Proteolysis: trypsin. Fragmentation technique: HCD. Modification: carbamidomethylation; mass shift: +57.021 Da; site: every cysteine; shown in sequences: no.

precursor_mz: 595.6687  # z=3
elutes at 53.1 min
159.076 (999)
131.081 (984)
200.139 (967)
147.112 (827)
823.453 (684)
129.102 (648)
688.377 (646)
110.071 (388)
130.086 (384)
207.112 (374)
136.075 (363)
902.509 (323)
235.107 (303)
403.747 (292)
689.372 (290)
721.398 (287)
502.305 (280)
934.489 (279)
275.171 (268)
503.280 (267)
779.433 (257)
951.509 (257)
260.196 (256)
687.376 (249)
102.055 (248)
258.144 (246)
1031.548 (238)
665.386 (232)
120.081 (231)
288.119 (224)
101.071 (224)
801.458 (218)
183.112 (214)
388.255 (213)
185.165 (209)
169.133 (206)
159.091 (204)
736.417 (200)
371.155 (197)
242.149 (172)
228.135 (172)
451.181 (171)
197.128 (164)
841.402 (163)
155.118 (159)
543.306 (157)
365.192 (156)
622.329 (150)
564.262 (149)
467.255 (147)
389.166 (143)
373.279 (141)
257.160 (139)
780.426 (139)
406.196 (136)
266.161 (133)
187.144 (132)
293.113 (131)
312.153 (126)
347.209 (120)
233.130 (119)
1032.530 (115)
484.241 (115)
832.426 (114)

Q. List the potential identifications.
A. NIHKQ[Deamidated]VIQSAYEIIK
Assignment confidence: very high

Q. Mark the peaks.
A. 200.139 -> a2, 147.112 -> y1, 823.453 -> y7, 129.102 -> y1-H2O, 110.071 -> Imm-H, 130.086 -> y1-NH3, 136.075 -> Imm-Y, 721.398 -> b6, 934.489 -> y8-NH3, 779.433 -> y13^2, 951.509 -> y8, 260.196 -> y2, 102.055 -> Imm-E, 665.386 -> y5, 101.071 -> Imm-Q, 736.417 -> y6, 228.135 -> b2, 451.181 -> internal SAYE, 365.192 -> b3, 622.329 -> b5, 467.255 -> y8-H2O^2, 373.279 -> y3, 406.196 -> internal YEI, 187.144 -> y3^2
Probably mixed in: SAETLWNIQK [z=2] - 159.076 -> b2, 275.171 -> y2, 288.119 -> b3, 388.255 -> y3, 389.166 -> b4, 688.377 -> y5, 801.458 -> y6, 902.509 -> y7, 1031.548 -> y8